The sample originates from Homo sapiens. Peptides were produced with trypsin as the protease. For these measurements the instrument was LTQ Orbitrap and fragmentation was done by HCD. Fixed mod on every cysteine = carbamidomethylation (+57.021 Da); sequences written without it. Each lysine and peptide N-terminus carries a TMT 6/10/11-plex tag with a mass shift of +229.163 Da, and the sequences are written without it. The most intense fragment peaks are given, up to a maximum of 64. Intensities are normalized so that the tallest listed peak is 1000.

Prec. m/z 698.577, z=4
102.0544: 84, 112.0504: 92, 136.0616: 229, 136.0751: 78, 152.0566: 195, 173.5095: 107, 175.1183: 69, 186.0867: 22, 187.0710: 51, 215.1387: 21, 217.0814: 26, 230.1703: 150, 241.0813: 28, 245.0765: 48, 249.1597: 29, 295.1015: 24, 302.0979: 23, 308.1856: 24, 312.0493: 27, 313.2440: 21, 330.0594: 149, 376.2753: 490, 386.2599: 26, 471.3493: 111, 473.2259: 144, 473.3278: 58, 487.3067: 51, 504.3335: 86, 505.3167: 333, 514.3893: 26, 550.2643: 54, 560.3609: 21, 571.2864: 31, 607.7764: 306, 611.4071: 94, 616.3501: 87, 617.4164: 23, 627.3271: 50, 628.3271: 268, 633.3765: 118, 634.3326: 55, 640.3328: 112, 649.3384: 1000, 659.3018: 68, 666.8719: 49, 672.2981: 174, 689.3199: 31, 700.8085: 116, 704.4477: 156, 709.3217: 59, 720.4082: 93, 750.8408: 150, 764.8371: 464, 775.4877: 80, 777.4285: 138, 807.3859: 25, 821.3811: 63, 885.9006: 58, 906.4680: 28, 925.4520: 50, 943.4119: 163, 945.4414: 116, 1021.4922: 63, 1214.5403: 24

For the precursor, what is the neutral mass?
2790.279 Da = 4 × (m/z − 1.00728).

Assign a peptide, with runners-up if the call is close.
REDEGEPGDEGQLEDEGSQEK
Probability: 99%

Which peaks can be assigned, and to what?
y1 at 376.2753, y2 at 505.3167, y3 at 633.3765, y4 at 720.4082, y5 at 777.4285, y6 at 906.4680, y7 at 1021.4922, b6 at 945.4414, b6²⁺ at 473.2259, b8²⁺ at 550.2643, b9 at 1214.5403, b9²⁺ at 607.7764, b10²⁺ at 672.2981, b11²⁺ at 700.8085, b12²⁺ at 764.8371, b13²⁺ at 821.3811, b14²⁺ at 885.9006, b15²⁺ at 943.4119, y2-H2O at 487.3067, y3-NH3 at 616.3501, y3-H2O²⁺ at 308.1856, internal GQ at 186.0867, internal EG at 187.0710, internal ED-CO at 217.0814, internal ED at 245.0765, internal DEG at 302.0979, Imm-E at 102.0544, intact tag at 230.1703

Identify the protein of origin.
Transcription elongation factor A protein-like 3 (TCEAL3, Q969E4), residues 48 to 68.

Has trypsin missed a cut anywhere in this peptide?
missed=1; after R1.